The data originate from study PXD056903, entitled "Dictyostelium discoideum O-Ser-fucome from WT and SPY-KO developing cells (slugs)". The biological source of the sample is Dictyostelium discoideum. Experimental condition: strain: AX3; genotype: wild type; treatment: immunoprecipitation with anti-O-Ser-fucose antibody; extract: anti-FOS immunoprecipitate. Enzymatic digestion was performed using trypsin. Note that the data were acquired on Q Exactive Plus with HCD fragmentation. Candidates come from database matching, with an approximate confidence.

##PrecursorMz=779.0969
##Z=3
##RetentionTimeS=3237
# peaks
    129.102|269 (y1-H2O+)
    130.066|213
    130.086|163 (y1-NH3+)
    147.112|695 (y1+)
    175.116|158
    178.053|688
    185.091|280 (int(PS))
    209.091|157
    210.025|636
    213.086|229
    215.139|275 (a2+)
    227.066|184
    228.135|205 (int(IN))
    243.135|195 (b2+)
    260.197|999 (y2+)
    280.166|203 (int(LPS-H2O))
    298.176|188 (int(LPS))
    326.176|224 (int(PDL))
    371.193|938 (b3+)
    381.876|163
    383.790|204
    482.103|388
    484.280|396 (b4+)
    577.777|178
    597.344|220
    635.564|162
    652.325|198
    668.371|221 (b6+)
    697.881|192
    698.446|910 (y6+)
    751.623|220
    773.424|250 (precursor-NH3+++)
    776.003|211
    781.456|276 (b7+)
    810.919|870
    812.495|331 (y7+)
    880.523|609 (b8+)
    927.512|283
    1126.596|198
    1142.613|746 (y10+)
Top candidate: LEQLPSLVAEINSENPDLILK, 0.99
Monoisotopic mass: 2334.2682 Da
Source protein: Importin subunit alpha-B (DDB_G0272318, Q76P29)
Protein's organism: Dictyostelium discoideum
Neutral mass: 2334.269 Da